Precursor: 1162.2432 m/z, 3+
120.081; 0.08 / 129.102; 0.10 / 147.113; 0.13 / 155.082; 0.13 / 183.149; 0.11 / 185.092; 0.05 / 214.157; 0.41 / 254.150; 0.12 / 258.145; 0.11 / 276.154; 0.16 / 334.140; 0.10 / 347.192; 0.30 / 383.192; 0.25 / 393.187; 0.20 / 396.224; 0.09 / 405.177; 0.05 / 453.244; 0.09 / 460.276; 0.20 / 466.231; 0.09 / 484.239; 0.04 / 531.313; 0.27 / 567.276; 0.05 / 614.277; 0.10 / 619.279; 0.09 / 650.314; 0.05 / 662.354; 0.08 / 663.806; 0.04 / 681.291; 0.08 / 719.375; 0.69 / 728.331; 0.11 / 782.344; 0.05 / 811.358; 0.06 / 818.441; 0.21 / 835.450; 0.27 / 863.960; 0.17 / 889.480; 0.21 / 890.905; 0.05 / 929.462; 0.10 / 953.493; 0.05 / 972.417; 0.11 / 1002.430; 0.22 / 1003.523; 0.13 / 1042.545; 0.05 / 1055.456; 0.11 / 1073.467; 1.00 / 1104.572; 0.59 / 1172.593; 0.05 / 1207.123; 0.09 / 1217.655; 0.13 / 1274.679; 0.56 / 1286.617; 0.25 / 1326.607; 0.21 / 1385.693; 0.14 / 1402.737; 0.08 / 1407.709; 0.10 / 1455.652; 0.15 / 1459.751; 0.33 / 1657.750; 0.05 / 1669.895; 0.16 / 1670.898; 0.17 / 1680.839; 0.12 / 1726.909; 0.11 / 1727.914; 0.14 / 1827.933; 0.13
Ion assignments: y1 +K (147.113), y2 +E (276.154), y3 +A (347.192), y4 +I (460.276), y5 +A (531.313), y6 +M (662.354), y7 +G (719.375), y8 +V (818.441), y9 +A (889.480), y10 +N (1003.523), y11 +T (1104.572), y12 +I (1217.655), y13 +G (1274.679), y14 +Q (1402.737), y15 +G (1459.751), y17 +PL (1669.895), y17²⁺ (835.450), y18 +G (1726.909), y18²⁺ (863.960), b4 (393.187), b6 +PE (619.279), b7 +Y (782.344), b9 +GY (1002.430), b10 +A (1073.467), b12²⁺ +PG (614.277), b13 +V (1326.607), b13²⁺ (663.806), b14 +E (1455.652), b14²⁺ (728.331), b16 +TT (1657.750), y1-H2O (129.102), y2-H2O (258.145), b10-H2O (1055.456), internal PG (155.082), internal PGV (254.150), internal PGVE (383.192), internal PLGQ (396.224), internal PLGQG (453.244), internal PGVET (484.239), internal PEYGYA (681.291), y17 13C (1670.898), y18 13C (1727.914)
ID: TPGHPEYGYAPGVETTTGPLGQGITNAVGMAIAEK - 0.99
Chemical formula: C153H238N40O51S; Monoisotopic mass: 3483.6980 Da; Precursor mass error: +2.8 ppm; Order not shown by the fragments: T1-H4, P5-E6, G8-Y9, P11-G12, P19-L20

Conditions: Metaproteogenomic study of filamentous chemosynthetic microbial biofilms at a shallow-water CO2/H2S gas vent, comparing a young biofilm (grown 4 days on glass slides) with an established filament community on rocks. One sample of each stage was analysed by label-free metaproteomics, with metagenomes used for protein identification. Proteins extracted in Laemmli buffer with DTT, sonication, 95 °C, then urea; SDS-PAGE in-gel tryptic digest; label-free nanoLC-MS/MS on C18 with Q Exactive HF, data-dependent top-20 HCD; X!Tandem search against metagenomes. Sample details: organism: microbial mat metagenome (Epsilon- and Gammaproteobacteria); material: filamentous microbial biofilm; setting: shallow-water marine gas vent, about 3 m depth; extract: total protein, Laemmli buffer and urea, in-gel trypsin digest; method: label-free nanoLC-MS/MS, C18, Q Exactive HF, data-dependent acquisition. For digestion, trypsin was used.